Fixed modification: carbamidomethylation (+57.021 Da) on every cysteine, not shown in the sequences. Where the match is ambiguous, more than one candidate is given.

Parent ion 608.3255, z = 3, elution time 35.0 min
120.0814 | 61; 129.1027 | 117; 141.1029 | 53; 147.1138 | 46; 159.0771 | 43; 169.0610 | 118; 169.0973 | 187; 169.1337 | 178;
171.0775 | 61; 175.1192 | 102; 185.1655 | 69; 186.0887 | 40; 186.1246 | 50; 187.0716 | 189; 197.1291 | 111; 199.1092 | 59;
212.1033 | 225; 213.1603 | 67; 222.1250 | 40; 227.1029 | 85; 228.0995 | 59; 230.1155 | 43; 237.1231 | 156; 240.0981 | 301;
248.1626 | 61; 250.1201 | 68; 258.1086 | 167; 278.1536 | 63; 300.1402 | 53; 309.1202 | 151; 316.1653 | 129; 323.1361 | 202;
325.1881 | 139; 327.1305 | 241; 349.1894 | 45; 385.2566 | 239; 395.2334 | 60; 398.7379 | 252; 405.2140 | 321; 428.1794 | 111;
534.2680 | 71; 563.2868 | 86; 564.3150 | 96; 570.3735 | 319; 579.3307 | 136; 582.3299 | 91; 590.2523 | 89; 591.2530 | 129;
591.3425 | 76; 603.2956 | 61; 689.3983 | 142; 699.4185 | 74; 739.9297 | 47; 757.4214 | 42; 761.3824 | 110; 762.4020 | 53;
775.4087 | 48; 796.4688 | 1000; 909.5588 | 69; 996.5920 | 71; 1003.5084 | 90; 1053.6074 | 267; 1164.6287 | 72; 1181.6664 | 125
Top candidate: [+42.0106]-GSASTPVQGSIPEGKPLR (99%)
PTMs: acetylation on the N-terminus; Formula: C78H131N23O27; Precursor error: -2.1 ppm; Intensity explained: 58%; Cleavages seen: 12 of 17; Species: Homo sapiens; Precursor neutral mass: 1821.955 Da; Order not fixed by the main ion series: G1-S2, S4-T5, P6-V7, G14-K15, P16-L17
Peak annotations: 796.4688 y7, 570.3735 y5, 240.0981 b3-H2O, 1053.6074 y10, 398.7379 y7(2+), 327.1305 b4-H2O, 385.2566 y3, 187.0716 b2, 169.1337 internal PV-CO, 258.1086 b3, 689.3983 y13(2+), 325.1881 internal PVQ, 1181.6664 y11, 169.0610 b2-H2O, 428.1794 b5-H2O, 197.1291 internal PV, 175.1192 y1, 582.3299 y11-H2O(2+), 227.1029 internal PE, 591.3425 y11(2+), 699.4185 y6, 996.5920 y9, 909.5588 y8, 199.1092 internal TP, 186.1246 internal GK, 159.0771 a2, 230.1155 a3, 186.0887 internal QG

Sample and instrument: Material from Homo sapiens was analysed. The peptides result from digestion with trypsin. Frag. method: HCD.